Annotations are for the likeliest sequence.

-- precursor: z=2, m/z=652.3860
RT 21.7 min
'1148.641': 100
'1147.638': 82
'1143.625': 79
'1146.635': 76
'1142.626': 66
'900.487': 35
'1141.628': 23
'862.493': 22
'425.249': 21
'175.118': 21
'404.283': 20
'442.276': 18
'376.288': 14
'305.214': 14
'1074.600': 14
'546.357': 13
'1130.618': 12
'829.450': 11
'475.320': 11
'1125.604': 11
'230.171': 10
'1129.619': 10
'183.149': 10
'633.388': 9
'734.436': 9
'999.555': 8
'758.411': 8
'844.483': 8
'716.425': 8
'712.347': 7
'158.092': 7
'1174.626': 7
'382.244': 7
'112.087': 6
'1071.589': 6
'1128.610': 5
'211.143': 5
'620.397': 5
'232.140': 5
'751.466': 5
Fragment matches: y_1 = 175.118 | y_2 = 232.140 | y_4 = 442.276 | y_7 = 758.411 | y_8 = 829.450 | y_9 = 900.487 | b_1 = 404.283 | b_2 = 475.320 | b_3 = 546.357 | b_4 = 633.388 | b_5 = 734.436 | b_6 = 862.493 | y_1-NH3 = 158.092 | y_4-NH3 = 425.249 | b_5-H2O = 716.425 | b_6-H2O = 844.483 | a_1 = 376.288 | imm(R-NH3) = 112.087 | intact tag = 305.214
Match: (+304.21)-VAASTQPLGR
Match confidence: 99%
Lower-ranked matches: none found
Mods: a TMTpro tag on the N-terminus
Molecular formula: C50[13C]7H99N15[15N]2O17
Precursor error: -0.5 ppm
Share of listed intensity explained: 32%
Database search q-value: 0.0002
Taxon: Homo sapiens

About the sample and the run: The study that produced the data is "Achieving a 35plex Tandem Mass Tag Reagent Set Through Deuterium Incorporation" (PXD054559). The sample material stems from Homo sapiens. Conditions of this sample: material: cells. Protein cleavage by trypsin. Ions fragmented via HCD.